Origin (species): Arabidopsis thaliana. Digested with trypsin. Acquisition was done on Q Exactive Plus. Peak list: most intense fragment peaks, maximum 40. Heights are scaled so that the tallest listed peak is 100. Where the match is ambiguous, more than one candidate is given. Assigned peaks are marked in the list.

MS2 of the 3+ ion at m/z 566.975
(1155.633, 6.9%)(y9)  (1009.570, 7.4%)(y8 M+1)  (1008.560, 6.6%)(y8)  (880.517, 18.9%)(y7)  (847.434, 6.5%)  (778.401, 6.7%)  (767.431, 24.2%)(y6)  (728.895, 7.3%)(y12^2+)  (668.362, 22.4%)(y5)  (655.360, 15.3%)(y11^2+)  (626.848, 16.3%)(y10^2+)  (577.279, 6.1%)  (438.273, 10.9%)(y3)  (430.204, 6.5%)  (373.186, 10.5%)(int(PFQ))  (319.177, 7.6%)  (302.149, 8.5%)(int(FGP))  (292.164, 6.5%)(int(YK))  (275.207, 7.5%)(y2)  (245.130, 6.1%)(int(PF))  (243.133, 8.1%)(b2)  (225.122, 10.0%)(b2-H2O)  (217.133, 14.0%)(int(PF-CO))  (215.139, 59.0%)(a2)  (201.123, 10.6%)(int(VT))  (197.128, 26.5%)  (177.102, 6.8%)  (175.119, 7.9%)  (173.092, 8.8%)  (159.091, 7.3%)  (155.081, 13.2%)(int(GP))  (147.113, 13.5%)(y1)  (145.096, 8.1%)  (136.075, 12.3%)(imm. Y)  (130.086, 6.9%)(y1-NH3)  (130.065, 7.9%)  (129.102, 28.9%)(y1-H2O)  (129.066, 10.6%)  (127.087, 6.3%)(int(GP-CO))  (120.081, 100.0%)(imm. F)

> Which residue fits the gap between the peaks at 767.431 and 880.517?
The residue matching the gap of 113.086 is leucine or isoleucine (L/I), residue mass 113.084.

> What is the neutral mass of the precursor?
That works out to 1697.903 Da: (m/z − 1.00728) × 3.

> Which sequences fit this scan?
EIFGPFQIVTEYKK (confidence 0.99)

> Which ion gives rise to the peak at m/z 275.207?
The peak at m/z 275.207 comes from y2, that is, the last 2 residues (KK), charge 1+.

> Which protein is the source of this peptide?
Delta-1-pyrroline-5-carboxylate dehydrogenase 12A1, mitochondrial (ALDH12A1, Q8VZC3), residues 441 to 454; the same sequence is also encoded elsewhere (other genes: 2).

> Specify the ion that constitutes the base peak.
The peak at m/z 120.081 is imm. F: the immonium ion of phenylalanine.